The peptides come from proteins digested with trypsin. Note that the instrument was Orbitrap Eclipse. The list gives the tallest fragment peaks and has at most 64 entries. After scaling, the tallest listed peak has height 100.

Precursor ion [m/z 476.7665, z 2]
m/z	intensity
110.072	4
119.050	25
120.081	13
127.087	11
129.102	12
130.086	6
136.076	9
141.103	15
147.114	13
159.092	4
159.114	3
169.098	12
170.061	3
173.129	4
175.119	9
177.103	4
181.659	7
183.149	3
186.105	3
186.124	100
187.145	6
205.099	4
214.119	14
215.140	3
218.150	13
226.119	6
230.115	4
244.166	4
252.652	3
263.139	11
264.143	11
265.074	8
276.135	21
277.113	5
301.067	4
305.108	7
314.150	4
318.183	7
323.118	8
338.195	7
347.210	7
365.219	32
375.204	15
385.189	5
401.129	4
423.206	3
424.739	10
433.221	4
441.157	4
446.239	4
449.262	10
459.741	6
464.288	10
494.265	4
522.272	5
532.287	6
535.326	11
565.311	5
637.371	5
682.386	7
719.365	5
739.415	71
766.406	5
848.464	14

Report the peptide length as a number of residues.
Residue count: 9.

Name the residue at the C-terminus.
K (lysine).

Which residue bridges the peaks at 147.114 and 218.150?
The distance between the peaks is 71.036, which fits the residue mass of alanine (A), 71.037.

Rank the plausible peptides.
NVGFAVFAK [very strong, 99%]

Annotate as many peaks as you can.
186.124  a2
739.415  y7
365.219  y3
276.135  internal GFA
375.204  internal VGFA
214.119  b2
218.150  y2
120.081  imm F
147.114  y1
129.102  y1-H2O
535.326  y5
464.288  y4
318.183  internal FAV
347.210  y3-H2O
130.086  y1-NH3
205.099  internal GF
177.103  internal GF-CO

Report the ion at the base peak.
The peak at m/z 186.124 is the ion a2, which here means the first 2 residues (NV), charge 1+, minus CO.

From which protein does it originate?
NYN domain-containing protein (Rv0207c, P96389), residues 119 to 127.

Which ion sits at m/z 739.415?
The ion at m/z 739.415 is y7, corresponding to the last 7 residues (GFAVFAK), charge 1+.

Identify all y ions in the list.
y1, y2, y3, y4, y5 and y7.